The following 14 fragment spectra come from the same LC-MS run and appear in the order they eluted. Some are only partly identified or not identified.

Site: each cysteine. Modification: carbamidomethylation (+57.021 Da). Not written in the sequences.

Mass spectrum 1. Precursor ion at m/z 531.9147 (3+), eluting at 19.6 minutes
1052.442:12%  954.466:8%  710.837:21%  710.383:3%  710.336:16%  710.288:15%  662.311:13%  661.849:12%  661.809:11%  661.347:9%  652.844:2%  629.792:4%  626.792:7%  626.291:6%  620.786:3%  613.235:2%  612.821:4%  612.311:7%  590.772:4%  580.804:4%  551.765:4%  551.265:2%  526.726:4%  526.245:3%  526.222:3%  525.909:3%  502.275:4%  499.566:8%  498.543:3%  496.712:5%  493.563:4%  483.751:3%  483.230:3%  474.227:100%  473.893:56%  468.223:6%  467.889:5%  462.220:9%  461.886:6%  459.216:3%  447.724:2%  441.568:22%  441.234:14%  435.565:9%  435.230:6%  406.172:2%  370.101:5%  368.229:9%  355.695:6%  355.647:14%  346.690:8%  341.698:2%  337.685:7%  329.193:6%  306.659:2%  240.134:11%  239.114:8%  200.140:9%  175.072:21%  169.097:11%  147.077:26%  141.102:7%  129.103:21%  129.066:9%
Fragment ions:
* 147.08 = a2
* 175.07 = b2
* 240.13 = PAA internal
* 306.66 = y6-H3PO4++
* 355.65 = y6++
* 368.23 = PAAK internal
* 370.10 = y3
* 406.17 = y7++
* 473.89 = y14+++
* 525.91 = p-H2O+++
* 526.25 = p-H2O+++ iso1
* 526.73 = y10++
* 590.77 = y11++
* 612.31 = y6-H3PO4
* 612.82 = b13++
* 613.24 = y5
* 626.29 = y12++
* 626.79 = y12++ iso1
* 661.35 = b14++
* 661.81 = y13++
* 661.85 = b14++ iso1
* 662.31 = y13++ iso1
* 710.29 = y6
* 710.34 = y14++
* 710.84 = y14++ iso1
* 954.47 = y10-H3PO4
* 1052.44 = y10
Peptide candidates:
#1 SSPAAKPGSTPSRPSS(+79.97) [0.60]
#2 SSPAAKPGSTPSRPS(+79.97)S [0.20]
#3 SSPAAKPGSTPS(+79.97)RPSS [0.20]
Source protein: Microtubule-associated protein RP/EB family member 2 (MAPRE2, Q15555)

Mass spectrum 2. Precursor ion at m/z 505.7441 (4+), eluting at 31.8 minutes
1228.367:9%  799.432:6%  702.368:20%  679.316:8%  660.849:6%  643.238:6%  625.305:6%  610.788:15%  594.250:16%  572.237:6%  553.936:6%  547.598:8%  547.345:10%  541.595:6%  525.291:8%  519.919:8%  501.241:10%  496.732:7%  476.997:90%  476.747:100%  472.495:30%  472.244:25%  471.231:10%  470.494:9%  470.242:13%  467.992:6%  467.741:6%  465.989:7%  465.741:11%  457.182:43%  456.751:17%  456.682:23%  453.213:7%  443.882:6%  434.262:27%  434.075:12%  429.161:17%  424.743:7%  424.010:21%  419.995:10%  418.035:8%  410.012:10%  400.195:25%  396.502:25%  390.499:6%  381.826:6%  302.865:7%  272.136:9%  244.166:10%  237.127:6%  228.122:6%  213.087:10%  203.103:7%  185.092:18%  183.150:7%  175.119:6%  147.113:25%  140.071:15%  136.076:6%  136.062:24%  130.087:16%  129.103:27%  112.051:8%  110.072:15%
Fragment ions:
* 110.07 = imm(H)
* 129.10 = y1-H2O
* 130.09 = y1-NH3
* 147.11 = y1
* 272.14 = b2
* 400.20 = b3
* 434.26 = y4
* 501.24 = b4
* 525.29 = y9++
* 547.35 = y5
* 660.85 = y12-H2O++
* 799.43 = y7
Peptide candidates:
#1 RDQTT(+79.97)STTHIN(+0.98)HISTVK [0.70]

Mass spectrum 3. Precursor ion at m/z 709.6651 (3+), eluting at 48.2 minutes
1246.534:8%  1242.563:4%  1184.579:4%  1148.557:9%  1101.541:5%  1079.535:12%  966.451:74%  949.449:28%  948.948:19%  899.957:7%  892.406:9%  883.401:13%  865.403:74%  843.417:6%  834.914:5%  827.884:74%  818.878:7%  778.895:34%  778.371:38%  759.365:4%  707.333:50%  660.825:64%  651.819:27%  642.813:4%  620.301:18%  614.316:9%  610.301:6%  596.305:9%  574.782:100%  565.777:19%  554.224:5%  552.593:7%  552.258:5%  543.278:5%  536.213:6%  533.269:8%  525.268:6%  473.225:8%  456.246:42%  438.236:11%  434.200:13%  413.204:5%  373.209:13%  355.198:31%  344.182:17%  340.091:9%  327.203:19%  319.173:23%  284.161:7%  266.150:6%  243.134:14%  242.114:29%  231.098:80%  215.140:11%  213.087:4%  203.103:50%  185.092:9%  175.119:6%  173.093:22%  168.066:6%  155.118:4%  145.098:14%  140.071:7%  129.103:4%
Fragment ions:
* 129.10 = y1-H2O
* 203.10 = a2
* 213.09 = b2-H2O
* 231.10 = b2
* 266.15 = PSV-H2O internal
* 284.16 = PSV internal
* 344.18 = b3
* 355.20 = y3-H2O
* 373.21 = y3
* 413.20 = EPSV internal
* 456.25 = y4-H3PO4
* 473.23 = b4
* 536.21 = y4-H2O
* 554.22 = y4
* 778.90 = y14-H3PO4++
* 818.88 = y14-H2O++
* 827.88 = y14++
* 843.42 = y15-H3PO4++
* 883.40 = y15-H2O++
* 892.41 = y15++
* 899.96 = y16-H3PO4++
* 948.95 = y16++
* 949.45 = y16++ iso1
* 1242.56 = y10
Peptide candidates:
#1 TEIEPSVETTTQEKT(+79.97)PEK [0.90]
Mass error: +3.1 ppm | Source protein: Reticulon-1 (RTN1, Q16799)

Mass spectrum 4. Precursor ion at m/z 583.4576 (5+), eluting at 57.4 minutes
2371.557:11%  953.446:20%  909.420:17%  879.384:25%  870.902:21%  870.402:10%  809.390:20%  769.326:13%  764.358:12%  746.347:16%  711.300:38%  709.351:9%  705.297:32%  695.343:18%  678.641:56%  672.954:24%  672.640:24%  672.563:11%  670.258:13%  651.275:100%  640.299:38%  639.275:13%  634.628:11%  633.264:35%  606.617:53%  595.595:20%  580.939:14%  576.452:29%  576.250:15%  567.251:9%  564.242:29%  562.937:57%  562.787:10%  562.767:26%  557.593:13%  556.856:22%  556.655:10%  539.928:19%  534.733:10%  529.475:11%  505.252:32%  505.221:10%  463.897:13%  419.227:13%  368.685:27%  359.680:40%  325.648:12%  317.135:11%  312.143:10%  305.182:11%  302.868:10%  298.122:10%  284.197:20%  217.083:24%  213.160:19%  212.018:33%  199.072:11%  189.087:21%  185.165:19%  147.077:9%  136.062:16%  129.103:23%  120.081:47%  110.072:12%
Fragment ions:
* 110.07 = imm(H)
* 120.08 = imm(F)
* 129.10 = y1-H2O
* 189.09 = a2
* 199.07 = b2-H2O
* 217.08 = b2
* 305.18 = y3
* 419.23 = y7++
* 463.90 = y12+++
* 505.25 = y9++
* 539.93 = y14+++
* 562.77 = y10++
* 564.24 = b5-H2O
* 651.28 = b6-H3PO4
* 695.34 = y12++
* 709.35 = y6
* 764.36 = b7-H3PO4
* 809.39 = y14++
* 879.38 = b8-H3PO4
* 909.42 = y16-H2O++
Peptide candidates:
#1 ESVHES(+79.97)IDTMSPMHKN(+0.98)GDKEFQTGK [0.90]
Mass error: +5.4 ppm | Source protein: Microtubule-associated protein 2 (MAP2, P11137)

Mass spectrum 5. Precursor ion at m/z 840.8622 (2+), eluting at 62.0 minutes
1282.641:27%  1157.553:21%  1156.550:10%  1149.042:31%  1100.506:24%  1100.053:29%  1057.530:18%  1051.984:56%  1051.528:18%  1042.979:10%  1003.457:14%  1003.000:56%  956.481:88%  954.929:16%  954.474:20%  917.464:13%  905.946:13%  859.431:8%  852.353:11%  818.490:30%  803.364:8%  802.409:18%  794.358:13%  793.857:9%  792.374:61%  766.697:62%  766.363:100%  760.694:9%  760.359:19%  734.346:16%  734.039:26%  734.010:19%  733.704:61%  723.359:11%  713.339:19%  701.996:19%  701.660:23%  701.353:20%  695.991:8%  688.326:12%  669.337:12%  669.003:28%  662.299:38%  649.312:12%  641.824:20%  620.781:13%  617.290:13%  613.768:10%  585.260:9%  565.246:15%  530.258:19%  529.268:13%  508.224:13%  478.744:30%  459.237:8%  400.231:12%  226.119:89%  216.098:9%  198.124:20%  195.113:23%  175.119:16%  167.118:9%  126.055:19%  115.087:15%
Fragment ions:
* 175.12 = y1
* 216.10 = b3
* 530.26 = y4
* 617.29 = y5
* 688.33 = y6
* 1156.55 = y10
Peptide candidates:
#1 SAGAAS(+79.97)PEELASPEER [0.75]

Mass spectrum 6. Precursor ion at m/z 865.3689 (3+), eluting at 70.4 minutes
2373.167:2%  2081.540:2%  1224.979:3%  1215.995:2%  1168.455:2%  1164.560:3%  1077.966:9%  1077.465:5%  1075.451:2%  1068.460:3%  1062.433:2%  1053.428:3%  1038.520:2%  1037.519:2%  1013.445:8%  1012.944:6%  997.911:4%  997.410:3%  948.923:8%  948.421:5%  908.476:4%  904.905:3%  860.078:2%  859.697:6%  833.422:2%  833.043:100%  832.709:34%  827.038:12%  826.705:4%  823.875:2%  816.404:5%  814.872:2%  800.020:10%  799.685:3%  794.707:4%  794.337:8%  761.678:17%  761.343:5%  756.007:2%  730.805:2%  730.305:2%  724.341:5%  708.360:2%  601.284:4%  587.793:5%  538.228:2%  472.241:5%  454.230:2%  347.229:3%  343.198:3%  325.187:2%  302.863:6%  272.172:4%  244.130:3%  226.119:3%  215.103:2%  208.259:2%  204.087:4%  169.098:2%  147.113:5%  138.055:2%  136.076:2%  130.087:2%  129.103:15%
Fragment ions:
* 129.10 = y1-H2O
* 130.09 = y1-NH3
* 136.08 = imm(Y)
* 147.11 = y1
* 215.10 = b2
* 325.19 = b3-H2O
* 343.20 = b3
* 347.23 = y3
* 454.23 = b4-H2O
* 472.24 = b4
* 587.79 = y10++
* 601.28 = b5
* 708.36 = y6
* 724.34 = y13++
* 730.31 = b13-H3PO4++
* 730.81 = b13-H3PO4++ iso1
* 832.71 = p-H3PO4+++
* 859.70 = p-NH3+++
* 904.91 = y16-H3PO4++
* 908.48 = y8
* 948.42 = y17-H3PO4++
* 948.92 = y17-H3PO4++ iso1
* 997.41 = y17++
* 997.91 = y17++ iso1
* 1012.94 = y18-H3PO4++
* 1013.45 = y18-H3PO4++ iso1
* 1037.52 = y9
* 1038.52 = y9 iso1
* 1075.45 = b19-H3PO4++
* 1077.47 = y19-H3PO4++
* 1077.97 = y19-H3PO4++ iso1
Peptide candidates:
#1 VDKEESYES(+79.97)SGEHESLTMESLK [0.80]
#2 VDKEES(+79.97)YESSGEHESLTMESLK [0.15]
#3 VDKEESYESS(+79.97)GEHESLTMESLK [0.05]
Source protein: Microtubule-associated protein 2 (MAP2, P11137)

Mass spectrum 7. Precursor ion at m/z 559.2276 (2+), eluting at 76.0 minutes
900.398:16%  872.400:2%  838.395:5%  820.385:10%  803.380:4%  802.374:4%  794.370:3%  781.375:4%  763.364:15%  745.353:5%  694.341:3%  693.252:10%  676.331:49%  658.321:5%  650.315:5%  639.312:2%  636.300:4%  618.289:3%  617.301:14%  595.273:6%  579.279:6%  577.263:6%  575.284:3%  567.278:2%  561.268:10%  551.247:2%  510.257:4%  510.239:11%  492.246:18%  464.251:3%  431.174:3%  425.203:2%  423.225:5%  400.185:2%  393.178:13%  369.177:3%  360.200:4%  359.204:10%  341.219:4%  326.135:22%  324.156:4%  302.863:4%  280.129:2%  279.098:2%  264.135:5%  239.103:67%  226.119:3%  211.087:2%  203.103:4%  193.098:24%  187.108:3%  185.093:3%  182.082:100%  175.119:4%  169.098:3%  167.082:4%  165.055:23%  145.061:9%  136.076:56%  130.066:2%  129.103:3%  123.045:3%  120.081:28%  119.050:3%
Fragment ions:
* 136.08 = imm(Y)
* 145.06 = SG internal
* 169.10 = VS-H2O internal
* 182.08 = y1
* 185.09 = b2-H2O
* 187.11 = VS internal
* 203.10 = b2
* 239.10 = y2
* 324.16 = PPE internal
* 326.14 = y3
* 369.18 = b4-H3PO4
* 423.23 = PPEV internal
* 425.20 = y4
* 510.24 = p-H3PO4++
* 510.26 = PPEVS internal
* 567.28 = PPEVSG internal
* 595.27 = b6-H3PO4
* 693.25 = b6
* 694.34 = b7-H3PO4
* 781.38 = b8-H3PO4
* 838.40 = b9-H3PO4
Peptide candidates:
#1 TTS(+79.97)PPEVSGY [0.90]
Mass error: +2.7 ppm | Source protein: Microtubule-associated protein 1B (MAP1B, P46821)

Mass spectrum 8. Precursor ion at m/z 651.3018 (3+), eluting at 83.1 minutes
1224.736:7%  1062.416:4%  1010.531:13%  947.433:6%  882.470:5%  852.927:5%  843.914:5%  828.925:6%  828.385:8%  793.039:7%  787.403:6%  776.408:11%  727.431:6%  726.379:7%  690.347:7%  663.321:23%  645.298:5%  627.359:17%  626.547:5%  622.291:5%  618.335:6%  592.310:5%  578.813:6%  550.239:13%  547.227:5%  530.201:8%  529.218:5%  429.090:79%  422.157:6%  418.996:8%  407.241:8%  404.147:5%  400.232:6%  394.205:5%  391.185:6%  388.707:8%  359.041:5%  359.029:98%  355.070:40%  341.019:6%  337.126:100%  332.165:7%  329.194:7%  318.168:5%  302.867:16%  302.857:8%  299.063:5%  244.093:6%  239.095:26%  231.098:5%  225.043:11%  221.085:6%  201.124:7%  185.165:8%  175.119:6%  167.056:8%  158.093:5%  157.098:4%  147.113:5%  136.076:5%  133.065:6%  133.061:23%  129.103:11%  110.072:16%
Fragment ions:
* 110.07 = imm(H)
* 133.06 = y1
* 244.09 = y2-H2O
* 422.16 = b7++
* 547.23 = b5-H3PO4
* 645.30 = p-H2O+++
* 726.38 = y6
* 828.93 = y16++
* 882.47 = y8
* 1010.53 = y10
Peptide candidates:
#1 QS(+79.97)PDHPTVGAGVLHITEN [0.85]
Mass error: -0.1 ppm | Source protein: Microtubule-associated protein 1B (MAP1B, P46821)

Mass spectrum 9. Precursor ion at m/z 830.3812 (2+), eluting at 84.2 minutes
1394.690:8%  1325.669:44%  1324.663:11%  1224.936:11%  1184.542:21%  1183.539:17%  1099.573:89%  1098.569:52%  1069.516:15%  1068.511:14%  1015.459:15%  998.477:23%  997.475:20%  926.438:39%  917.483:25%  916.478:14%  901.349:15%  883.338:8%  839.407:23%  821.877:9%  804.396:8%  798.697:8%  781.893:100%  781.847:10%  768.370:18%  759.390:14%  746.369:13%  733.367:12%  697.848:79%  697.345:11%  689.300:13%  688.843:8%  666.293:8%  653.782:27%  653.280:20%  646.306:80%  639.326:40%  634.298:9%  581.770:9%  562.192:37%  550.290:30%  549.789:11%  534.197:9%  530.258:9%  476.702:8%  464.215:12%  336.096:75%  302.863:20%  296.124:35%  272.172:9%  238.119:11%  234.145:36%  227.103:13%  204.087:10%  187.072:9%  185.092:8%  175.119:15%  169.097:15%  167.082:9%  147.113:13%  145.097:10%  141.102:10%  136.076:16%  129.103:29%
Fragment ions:
* 129.10 = y1-H2O
* 141.10 = a2
* 147.11 = y1
* 169.10 = b2
* 234.15 = y2
* 238.12 = b3-H3PO4
* 336.10 = b3
* 464.22 = b5-H3PO4
* 534.20 = a5
* 549.79 = y10++
* 562.19 = b5
* 646.31 = y6
* 697.35 = y13-H3PO4++
* 759.39 = y7
* 781.85 = y14++
* 916.48 = b9-H3PO4
* 1098.57 = y10
* 1324.66 = y12
Peptide candidates:
#1 PAS(+79.97)PEPELLPEADSK [0.99]
Mass error: +2.3 ppm | Source protein: Kinesin-like protein KIF1A (KIF1A, Q12756)

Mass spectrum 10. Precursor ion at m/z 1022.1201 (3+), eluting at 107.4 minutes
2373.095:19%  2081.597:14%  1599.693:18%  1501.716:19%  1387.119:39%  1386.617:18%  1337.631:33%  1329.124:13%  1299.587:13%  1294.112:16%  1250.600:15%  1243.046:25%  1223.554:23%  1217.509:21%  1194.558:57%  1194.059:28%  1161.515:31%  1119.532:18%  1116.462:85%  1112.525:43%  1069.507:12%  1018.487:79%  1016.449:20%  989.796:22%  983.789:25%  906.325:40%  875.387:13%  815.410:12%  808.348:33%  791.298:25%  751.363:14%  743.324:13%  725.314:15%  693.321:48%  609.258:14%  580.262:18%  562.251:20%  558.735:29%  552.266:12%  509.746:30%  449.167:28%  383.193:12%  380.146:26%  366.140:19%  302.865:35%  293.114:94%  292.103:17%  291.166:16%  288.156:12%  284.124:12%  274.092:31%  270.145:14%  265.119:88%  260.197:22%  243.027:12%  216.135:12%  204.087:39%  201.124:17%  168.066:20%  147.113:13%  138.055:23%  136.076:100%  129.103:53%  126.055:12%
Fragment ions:
* 129.10 = y1-H2O
* 136.08 = imm(Y)
* 147.11 = y1
* 201.12 = SL internal
* 216.14 = y2-H2O
* 265.12 = a2
* 270.15 = SSL-H2O internal
* 284.12 = PAD internal
* 288.16 = SSL internal
* 291.17 = y3
* 293.11 = b2
* 380.15 = b3
* 383.19 = PADV internal
* 449.17 = b4-H2O
* 509.75 = y10-H3PO4++
* 552.27 = a5
* 558.74 = y10++
* 562.25 = b5-H2O
* 580.26 = b5
* 609.26 = y11++
* 693.32 = y7-H3PO4
* 725.31 = b6-H2O
* 743.32 = b6
* 751.36 = y15-H3PO4++
* 791.30 = y7
* 808.35 = y8-H3PO4
* 815.41 = y16-H3PO4++
* 906.33 = y8
* 1016.45 = p-NH3+++
* 1018.49 = y10-H3PO4
* 1112.53 = y21-H3PO4++
* 1116.46 = y10
* 1119.53 = y11-H3PO4
* 1161.52 = y21++
* 1194.06 = y22-H3PO4++
* 1194.56 = y22-H3PO4++ iso1
* 1217.51 = y11
* 1243.05 = y22++
* 1250.60 = y23-H3PO4++
* 1294.11 = y24-H3PO4++
* 1299.59 = y23++
* 1337.63 = y25-H3PO4++
* 1386.62 = y25++
* 1387.12 = y25++ iso1
* 1501.72 = y15-H3PO4
* 1599.69 = y15
Peptide candidates:
#1 YESSLYSQEYSKPADVTPLN(+0.98)GFS(+79.97)EGSK [0.90]
Mass error: +3.6 ppm | Source protein: Microtubule-associated protein 1B (MAP1B, P46821)

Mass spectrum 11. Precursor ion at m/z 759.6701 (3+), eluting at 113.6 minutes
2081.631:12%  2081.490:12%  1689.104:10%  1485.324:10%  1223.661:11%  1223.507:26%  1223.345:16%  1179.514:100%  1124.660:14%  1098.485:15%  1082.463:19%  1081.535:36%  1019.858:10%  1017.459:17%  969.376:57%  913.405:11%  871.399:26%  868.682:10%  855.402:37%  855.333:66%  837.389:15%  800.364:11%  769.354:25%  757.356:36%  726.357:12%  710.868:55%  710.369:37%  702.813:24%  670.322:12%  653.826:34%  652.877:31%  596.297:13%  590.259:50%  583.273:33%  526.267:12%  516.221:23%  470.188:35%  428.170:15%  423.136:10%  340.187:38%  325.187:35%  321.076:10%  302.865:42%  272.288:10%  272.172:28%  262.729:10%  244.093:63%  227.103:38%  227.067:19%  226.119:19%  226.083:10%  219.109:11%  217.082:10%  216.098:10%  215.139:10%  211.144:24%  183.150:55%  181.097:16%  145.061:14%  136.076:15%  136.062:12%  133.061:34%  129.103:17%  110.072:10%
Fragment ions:
* 129.10 = y1-H2O
* 145.06 = GS internal
* 183.15 = PI-CO internal
* 211.14 = PI internal
* 216.10 = a2
* 226.08 = b2-H2O
* 226.12 = QP internal
* 227.07 = b2-NH3
* 227.10 = PE internal
* 244.09 = b2
* 325.19 = PIN internal
* 340.19 = PEI internal
* 428.17 = y7++
* 470.19 = b4
* 526.27 = PEIW internal
* 583.27 = b5
* 590.26 = y10++
* 670.32 = PEIWGS internal
* 757.36 = y7-H3PO4
* 769.35 = b6
* 855.33 = y7
* 871.40 = y8-H3PO4
* 913.41 = b8
* 969.38 = y8
* 1017.46 = y18++
* 1081.54 = y10-H3PO4
* 1082.46 = y9
* 1098.49 = b10
* 1179.51 = y10
Peptide candidates:
#1 DQPEIWGSGQPINPSMES(+79.97)PK [0.85]
Mass error: +2.8 ppm | Source protein: SH3-containing GRB2-like protein 3-interacting protein 1 (SGIP1, Q9BQI5)

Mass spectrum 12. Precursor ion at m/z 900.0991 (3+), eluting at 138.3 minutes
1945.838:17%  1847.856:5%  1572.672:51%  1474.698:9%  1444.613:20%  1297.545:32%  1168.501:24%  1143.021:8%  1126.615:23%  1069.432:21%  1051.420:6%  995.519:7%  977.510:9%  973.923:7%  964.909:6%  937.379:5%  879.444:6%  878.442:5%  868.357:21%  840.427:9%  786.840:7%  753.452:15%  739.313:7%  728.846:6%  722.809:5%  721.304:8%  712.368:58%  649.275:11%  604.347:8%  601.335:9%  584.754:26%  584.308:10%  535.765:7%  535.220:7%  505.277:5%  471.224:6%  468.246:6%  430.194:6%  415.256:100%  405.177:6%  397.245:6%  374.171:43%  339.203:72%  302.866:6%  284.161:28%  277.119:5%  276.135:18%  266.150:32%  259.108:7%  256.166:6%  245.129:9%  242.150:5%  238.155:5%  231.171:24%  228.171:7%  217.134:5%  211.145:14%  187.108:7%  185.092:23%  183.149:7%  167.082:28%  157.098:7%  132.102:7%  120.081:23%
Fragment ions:
* 120.08 = imm(F)
* 132.10 = y1
* 157.10 = PS-CO internal
* 167.08 = PS-H2O internal
* 183.15 = PL-CO internal
* 185.09 = PS internal
* 187.11 = SV internal
* 211.15 = PL internal
* 217.13 = PF-CO internal
* 231.17 = y2
* 242.15 = LQ internal
* 245.13 = PF internal
* 259.11 = EF-H2O internal
* 266.15 = PSV-H2O internal
* 276.14 = FQ internal
* 277.12 = EF internal
* 284.16 = PSV internal
* 339.20 = PLQ internal
* 374.17 = PFE internal
* 397.25 = y4-H2O
* 405.18 = EFQ internal
* 415.26 = y4
* 430.19 = ESNV internal
* 468.25 = EPLQ internal
* 471.22 = PFEP internal
* 535.22 = b10++
* 535.77 = b11-H3PO4++
* 584.31 = PFEPL internal
* 584.75 = b11++
* 649.28 = b12++
* 712.37 = PFEPLQ internal
* 721.30 = b7-H2O
* 722.81 = b13++
* 739.31 = b7
* 753.45 = y7
* 786.84 = b14++
* 868.36 = b8
* 937.38 = b9-H2O
* 964.91 = b17-NH3++
* 1051.42 = b10-H2O
* 1069.43 = b10
* 1126.62 = y10
* 1168.50 = b11
* 1297.55 = b12
* 1444.61 = b13
* 1474.70 = b14-H3PO4
* 1572.67 = b14
* 1847.86 = b17-H3PO4
* 1945.84 = b17
Peptide candidates:
#1 RSS(+79.97)AGSLESNVEFQPFEPLQPSVL [0.30]
#2 RS(+79.97)SAGSLESNVEFQPFEPLQPSVL [0.30]
#3 RSSAGS(+79.97)LESNVEFQPFEPLQPSVL [0.25]
Source protein: IQ motif and SEC7 domain-containing protein 1 (IQSEC1, Q6DN90)

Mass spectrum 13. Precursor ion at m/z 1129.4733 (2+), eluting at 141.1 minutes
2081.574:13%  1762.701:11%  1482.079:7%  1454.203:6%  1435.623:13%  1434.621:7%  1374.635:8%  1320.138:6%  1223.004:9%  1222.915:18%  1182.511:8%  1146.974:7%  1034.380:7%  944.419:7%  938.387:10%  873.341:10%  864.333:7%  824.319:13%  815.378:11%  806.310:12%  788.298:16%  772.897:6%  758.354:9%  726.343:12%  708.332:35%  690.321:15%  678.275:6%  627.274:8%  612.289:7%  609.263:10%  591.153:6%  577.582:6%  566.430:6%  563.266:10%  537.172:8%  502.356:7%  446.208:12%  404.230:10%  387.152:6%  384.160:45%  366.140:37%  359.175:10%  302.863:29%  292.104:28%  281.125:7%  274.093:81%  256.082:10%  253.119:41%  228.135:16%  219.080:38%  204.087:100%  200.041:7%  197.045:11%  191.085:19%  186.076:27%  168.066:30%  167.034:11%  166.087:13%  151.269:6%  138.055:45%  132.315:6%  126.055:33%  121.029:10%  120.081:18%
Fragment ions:
* 120.08 = imm(F)
* 166.09 = y1
* 253.12 = y2
* 384.16 = y3
* 537.17 = b5
* 627.27 = b7-H3PO4
* 726.34 = b8-H3PO4
* 758.35 = y7
* 806.31 = b8-H2O
* 815.38 = y8
* 824.32 = b8
* 944.42 = y9
* 1434.62 = y14
Peptide candidates:
#1 ASS(+79.97)PNSTVSNTSTEGFGGIMSF [0.65]
#2 AS(+79.97)SPNSTVSNTSTEGFGGIMSF [0.15]
#3 ASSPNS(+79.97)TVSNTSTEGFGGIMSF [0.10]
Source protein: MAP kinase-activating death domain protein (MADD, Q8WXG6)

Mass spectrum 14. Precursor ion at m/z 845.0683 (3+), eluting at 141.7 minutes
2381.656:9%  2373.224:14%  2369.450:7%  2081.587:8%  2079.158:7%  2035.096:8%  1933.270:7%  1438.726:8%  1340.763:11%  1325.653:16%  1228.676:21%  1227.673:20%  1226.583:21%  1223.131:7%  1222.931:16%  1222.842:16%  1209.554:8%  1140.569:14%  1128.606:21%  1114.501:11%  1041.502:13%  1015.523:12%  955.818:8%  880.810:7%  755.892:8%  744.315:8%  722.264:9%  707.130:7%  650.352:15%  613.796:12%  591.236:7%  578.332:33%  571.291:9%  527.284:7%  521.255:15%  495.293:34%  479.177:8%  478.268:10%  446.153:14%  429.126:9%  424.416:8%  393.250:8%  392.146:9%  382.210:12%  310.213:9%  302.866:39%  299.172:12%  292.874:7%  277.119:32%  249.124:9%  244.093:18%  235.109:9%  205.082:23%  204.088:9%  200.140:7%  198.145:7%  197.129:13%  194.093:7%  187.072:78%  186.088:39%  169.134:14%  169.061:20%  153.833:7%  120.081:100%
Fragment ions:
* 120.08 = imm(F)
* 169.06 = b2-NH3
* 169.13 = PV-CO internal
* 186.09 = b2
* 187.07 = y2-H2O
* 197.13 = PV internal
* 205.08 = y2
* 244.09 = DQ internal
* 249.12 = FE-CO internal
* 277.12 = FE internal
* 299.17 = IAN internal
* 310.21 = PVL internal
* 382.21 = b4
* 392.15 = DFE internal
* 446.15 = DQSD internal
* 478.27 = b5-NH3
* 479.18 = SDFE internal
* 495.29 = b5
* 578.33 = b6-H3PO4
* 650.35 = PPDQLV internal
* 1015.52 = b10-H3PO4
* 1128.61 = b11-H3PO4
* 1209.55 = b11-NH3
* 1226.58 = b11
* 1227.67 = b12-H3PO4
* 1228.68 = b12-H3PO4 iso1
* 1325.65 = b12
* 1340.76 = b13-H3PO4
* 1438.73 = b13
Peptide candidates:
#1 GQPVLT(+79.97)PPDQLVIANIDQSDFEG [0.90]
Mass error: +1.8 ppm | Source protein: Protein kinase C alpha type (PRKCA, P17252)

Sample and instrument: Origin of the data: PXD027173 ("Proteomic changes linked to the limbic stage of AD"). The sample comes from Homo sapiens. The sample: material: brain tissue, entorhinal cortex; clinical group: Alzheimer's disease (Braak stage III-IV); extract: Fe(III)-IMAC phosphopeptide enrichment. Protein cleavage by trypsin. The instrument in this experiment was Q Exactive HF; ions were fragmented by HCD.